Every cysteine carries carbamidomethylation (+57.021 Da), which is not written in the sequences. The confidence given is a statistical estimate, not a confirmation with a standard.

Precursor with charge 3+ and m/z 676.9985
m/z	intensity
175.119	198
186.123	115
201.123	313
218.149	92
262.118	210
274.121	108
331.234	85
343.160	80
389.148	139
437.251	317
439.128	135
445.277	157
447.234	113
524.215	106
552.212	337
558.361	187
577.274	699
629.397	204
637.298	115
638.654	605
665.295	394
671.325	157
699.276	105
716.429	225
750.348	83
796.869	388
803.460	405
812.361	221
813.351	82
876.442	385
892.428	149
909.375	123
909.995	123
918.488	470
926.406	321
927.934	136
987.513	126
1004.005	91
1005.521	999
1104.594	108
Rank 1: not identified
Precursor neutral mass: 2027.974 Da

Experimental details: Source species: Homo sapiens. Sample details: strain: HEK-293T; material: cells. Proteins were subjected to digestion with trypsin. Run on Q Exactive, fragmented with HCD.